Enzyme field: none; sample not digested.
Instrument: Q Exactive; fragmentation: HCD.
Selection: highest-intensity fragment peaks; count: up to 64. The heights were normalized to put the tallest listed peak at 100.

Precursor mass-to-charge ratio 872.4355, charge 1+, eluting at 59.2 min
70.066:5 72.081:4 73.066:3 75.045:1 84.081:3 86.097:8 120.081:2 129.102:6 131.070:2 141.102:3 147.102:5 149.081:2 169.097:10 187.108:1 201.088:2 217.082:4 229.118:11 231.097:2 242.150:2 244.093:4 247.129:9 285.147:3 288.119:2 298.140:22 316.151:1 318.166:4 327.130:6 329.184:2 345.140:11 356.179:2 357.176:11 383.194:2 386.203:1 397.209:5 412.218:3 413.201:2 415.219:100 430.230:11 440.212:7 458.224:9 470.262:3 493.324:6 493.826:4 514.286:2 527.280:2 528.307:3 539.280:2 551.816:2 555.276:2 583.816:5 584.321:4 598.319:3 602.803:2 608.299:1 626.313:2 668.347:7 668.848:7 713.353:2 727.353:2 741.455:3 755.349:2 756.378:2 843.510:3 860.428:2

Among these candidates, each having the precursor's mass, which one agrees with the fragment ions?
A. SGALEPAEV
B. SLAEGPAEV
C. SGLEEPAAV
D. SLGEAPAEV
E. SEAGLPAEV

E fits best.

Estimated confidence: confident
Interpreted peaks:
  70.066 imm. P
  72.081 imm. V
  86.097 imm. L/I
  141.102 int PA-CO
  169.097 int PA
  201.088 int EA
  217.082 b2
  229.118 y2-H2O
  242.150 int AGL
  247.129 y2
  288.119 b3
  298.140 int PAE
  318.166 y3
  327.130 b4-H2O
  345.140 b4
  397.209 y4-H2O
  415.219 y4
  430.230 a5
  440.212 b5-H2O
  458.224 b5
  527.280 a6
  528.307 y5
  555.276 b6
  598.319 a7
  608.299 b7-H2O
  626.313 b7